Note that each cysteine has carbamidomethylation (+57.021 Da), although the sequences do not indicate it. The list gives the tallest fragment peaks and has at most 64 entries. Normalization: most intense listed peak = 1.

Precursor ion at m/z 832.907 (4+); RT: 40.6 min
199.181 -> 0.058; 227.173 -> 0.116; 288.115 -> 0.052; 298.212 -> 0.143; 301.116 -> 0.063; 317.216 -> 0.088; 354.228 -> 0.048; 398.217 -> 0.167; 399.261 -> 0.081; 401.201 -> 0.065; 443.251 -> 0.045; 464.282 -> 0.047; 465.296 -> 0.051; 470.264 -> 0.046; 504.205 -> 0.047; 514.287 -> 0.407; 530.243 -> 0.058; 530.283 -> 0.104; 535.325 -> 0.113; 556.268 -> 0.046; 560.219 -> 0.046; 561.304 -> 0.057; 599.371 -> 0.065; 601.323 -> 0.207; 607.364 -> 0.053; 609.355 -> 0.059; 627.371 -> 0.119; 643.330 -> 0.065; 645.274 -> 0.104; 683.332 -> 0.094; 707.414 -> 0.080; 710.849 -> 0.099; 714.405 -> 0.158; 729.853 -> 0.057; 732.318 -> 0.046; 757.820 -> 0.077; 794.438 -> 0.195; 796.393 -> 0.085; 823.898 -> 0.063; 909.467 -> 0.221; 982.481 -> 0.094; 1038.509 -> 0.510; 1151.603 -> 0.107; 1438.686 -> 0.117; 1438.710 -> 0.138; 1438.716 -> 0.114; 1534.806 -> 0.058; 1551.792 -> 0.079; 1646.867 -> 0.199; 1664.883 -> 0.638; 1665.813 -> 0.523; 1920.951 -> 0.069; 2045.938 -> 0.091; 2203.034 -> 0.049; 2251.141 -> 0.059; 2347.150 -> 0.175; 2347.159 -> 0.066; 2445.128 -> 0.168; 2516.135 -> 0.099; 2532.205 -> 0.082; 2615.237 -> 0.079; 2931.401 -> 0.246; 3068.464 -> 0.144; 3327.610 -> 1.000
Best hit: FIHPEATWPDTLEADHANVGQDAVIAHFAR
Posterior probability: 90%
Alternatives: none in contention
Modified residues: none
Molecular formula: C150H218N42O45
Intensity explained: 22%
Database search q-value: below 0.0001
From protein: NTF2 superfamily protein (CCNA_01266, A0A0H3C6X8)
Protein positions: 26-55
Observed mass: 3327.599 Da
Stretches of unproven order: F1-I2, P4-T7, P9-L12, E13-N18, V19-D22, H27-R30
Matched peaks:
y4 530.28
y5 601.32
y6 714.41
y18 1920.95
y22 2347.15
y27 2931.40
y28 3068.46
b3 398.22
b7 796.39
b8 982.48
b18 2045.94
b22 2445.13
b23 2516.14
b24 2615.24
int(GQD) 301.12

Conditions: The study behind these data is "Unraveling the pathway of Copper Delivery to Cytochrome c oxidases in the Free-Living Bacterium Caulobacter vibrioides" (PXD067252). This one is from Caulobacter vibrioides NA1000. Recorded for this sample: strain: NA1000; material: whole cells. Proteins were subjected to digestion with trypsin. Instrument: timsTOF Pro.